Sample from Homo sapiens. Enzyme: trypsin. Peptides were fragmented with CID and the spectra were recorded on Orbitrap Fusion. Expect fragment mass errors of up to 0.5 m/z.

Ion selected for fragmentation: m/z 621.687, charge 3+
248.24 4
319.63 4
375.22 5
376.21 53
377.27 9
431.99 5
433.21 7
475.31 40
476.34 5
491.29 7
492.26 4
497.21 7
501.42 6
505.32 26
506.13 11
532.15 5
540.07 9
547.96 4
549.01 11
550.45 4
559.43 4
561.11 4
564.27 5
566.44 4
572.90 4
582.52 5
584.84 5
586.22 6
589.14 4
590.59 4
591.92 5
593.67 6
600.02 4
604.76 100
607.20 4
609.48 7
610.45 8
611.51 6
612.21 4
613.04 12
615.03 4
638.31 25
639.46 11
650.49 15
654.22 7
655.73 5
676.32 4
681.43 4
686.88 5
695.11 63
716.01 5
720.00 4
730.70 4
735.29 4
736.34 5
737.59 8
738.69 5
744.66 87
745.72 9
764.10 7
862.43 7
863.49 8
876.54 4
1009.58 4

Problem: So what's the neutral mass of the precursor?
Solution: 1862.039 Da, i.e. (m/z − 1.00728) × 3.

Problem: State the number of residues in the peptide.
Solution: Peptide length = 11 residues.

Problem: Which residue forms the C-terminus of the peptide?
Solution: The residue is lysine (K).

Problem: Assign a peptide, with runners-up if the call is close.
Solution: (+229.16)-LYWAVFSEYVK(+229.16) (prob. 0.99)

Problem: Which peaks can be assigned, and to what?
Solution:
- 604.76: b8-18^2
- 744.66: b10^2
- 695.11: b9^2
- 376.21: y1
- 475.31: y2
- 505.32: b6^2
- 638.31: y3
- 613.04: b8^2
- 549.01: b7^2
- 639.46: y3 isotope
- 377.27: y1 isotope
- 862.43: b5
- 476.34: y2 isotope
- 1009.58: b6

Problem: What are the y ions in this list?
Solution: y1, y2 and y3.

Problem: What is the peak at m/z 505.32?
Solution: The identity of the m/z 505.32 peak is b6^2: the first 6 residues (LYWAVF), charge 2+.

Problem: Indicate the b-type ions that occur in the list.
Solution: b5, b6, b7, b8, b9 and b10.

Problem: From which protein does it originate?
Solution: Dihydroxyacetone phosphate acyltransferase (GNPAT, O15228), residues 218 to 228.